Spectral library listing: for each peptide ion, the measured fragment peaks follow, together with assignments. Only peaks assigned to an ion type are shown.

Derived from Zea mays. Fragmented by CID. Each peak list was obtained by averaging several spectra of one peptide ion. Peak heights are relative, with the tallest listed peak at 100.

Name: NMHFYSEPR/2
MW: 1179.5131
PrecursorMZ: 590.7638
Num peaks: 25
255.139 5 y2-NH3
269.103 4 internal-MH
272.166 26 y2
285.128 5 internal-HF
365.131 14 b3-H2O
383.142 30 b3
398.158 3 internal-FYS
416.166 4 internal-MHF
448.189 3 internal-HFY
468.213 40 y7²⁺
488.235 15 y4
513.183 3 b4-NH3
530.209 10 b4
533.732 8 y8²⁺
582.243 15 prec-NH3²⁺
634.276 3 y5-NH3
651.298 65 y5
693.267 6 b5
763.273 4 b6-NH3
780.297 3 b6
781.310 2 b6 isotope
798.364 100 y6
891.334 10 b7-H2O
909.343 10 b7
935.421 35 y7
Confidence: 99%

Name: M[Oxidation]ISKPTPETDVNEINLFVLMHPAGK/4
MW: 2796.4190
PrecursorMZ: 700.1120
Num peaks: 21
372.218 31 y4
450.720 21 b8²⁺
509.281 55 y5
549.756 22 b10-H2O²⁺
556.800 25 y10²⁺
558.762 17 b10²⁺
640.313 75 y6
641.265 26 internal-PTPETD
656.325 35 b6-H2O
665.323 22 b12²⁺
674.344 24 b6
729.838 51 b13²⁺
753.393 100 y7
754.372 23 b7-NH3
852.459 92 y8
999.533 91 y9
1001.503 38 b9
1014.470 56 b18-NH3²⁺
1052.517 26 b10-CH4SO
1116.509 36 b10
1226.651 29 y11
Confidence: 99%

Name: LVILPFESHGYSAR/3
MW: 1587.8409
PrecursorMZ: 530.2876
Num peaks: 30
213.156 25 b2
217.128 8 internal-PF-CO
245.126 5 internal-PF
277.116 2 internal-FE
326.239 10 b3
333.188 3 y3
345.667 5 y6²⁺
358.207 7 internal-LPF
374.167 5 internal-PFE
380.180 3 y7-H2O²⁺
389.187 8 y7²⁺
439.324 2 b4
444.702 2 y8-H2O²⁺
453.707 8 y8²⁺
496.248 4 y4
527.240 7 y9²⁺
553.268 17 y5
566.756 3 y10-H2O²⁺
575.764 100 y10²⁺
623.306 2 y11-H2O²⁺
632.304 19 y11²⁺
673.306 2 y6-NH3
688.847 26 y12²⁺
690.330 8 y6
738.375 4 y13²⁺
777.363 16 y7
889.380 2 y8-NH3
906.401 10 y8
1053.466 10 y9
1150.520 8 y10
Confidence: 99%